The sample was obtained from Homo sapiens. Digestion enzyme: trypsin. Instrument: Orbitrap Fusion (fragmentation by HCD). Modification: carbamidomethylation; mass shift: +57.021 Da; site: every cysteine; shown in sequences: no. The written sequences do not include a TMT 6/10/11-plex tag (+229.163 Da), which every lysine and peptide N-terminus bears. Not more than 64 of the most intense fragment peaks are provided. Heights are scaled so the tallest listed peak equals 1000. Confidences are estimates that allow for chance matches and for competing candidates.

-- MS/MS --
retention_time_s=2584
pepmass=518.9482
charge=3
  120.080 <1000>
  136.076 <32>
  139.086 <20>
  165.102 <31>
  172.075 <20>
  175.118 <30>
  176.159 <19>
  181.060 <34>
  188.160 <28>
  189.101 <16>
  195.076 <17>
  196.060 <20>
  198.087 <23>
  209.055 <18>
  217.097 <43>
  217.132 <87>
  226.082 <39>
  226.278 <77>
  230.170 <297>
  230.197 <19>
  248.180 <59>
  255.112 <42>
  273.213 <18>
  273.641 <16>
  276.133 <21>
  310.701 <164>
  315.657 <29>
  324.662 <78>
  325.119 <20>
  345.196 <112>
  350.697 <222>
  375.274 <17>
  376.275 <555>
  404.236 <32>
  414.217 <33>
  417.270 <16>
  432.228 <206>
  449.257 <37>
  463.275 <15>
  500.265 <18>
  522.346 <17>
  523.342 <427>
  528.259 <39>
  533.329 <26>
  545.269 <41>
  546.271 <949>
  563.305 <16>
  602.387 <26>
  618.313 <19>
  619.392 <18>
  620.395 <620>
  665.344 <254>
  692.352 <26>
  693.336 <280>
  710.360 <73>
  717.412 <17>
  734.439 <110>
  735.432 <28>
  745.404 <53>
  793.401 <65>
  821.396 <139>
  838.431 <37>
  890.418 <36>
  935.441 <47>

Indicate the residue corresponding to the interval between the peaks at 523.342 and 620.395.
A residue mass of 97.053, that of proline (P), matches the observed gap of 97.053.

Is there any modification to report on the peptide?
No, none.

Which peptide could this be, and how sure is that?
DSNFQNPFK
Assignment confidence: firm

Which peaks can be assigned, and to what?
y1	376.28
y2	523.34
y3	620.40
y3++	310.70
y4	734.44
b1	345.20
b2	432.23
b3	546.27
b4	693.34
b5	821.40
b6	935.44
y3-H2O	602.39
y4-NH3	717.41
b2-H2O	414.22
b3-H2O	528.26
a2	404.24
a4	665.34
a5	793.40
internal FQ	276.13
F immonium	120.08
whole tag	230.17